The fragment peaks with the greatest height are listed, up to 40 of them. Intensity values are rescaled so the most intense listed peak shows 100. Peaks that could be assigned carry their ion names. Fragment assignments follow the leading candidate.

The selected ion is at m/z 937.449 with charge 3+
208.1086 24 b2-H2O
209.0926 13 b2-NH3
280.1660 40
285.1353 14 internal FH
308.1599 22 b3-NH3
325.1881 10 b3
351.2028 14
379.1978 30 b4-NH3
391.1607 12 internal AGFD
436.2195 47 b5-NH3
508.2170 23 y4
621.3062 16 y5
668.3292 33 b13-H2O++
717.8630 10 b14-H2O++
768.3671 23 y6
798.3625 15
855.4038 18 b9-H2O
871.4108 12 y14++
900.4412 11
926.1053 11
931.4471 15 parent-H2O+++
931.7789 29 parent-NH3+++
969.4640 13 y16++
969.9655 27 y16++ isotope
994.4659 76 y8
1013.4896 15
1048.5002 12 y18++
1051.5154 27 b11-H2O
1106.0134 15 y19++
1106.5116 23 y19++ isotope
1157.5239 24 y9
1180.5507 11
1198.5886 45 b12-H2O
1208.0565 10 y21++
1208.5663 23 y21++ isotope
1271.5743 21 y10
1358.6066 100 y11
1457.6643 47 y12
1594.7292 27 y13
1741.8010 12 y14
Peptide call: QPVAGFDASPVFHVSNYPEFISMDR (high)
Chemical formula: C128H184N32O38S
Matched intensity: 88%
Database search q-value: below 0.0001
Precursor neutral mass: 2809.325 Da

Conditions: Digestion: trypsin. Fragmentation by HCD.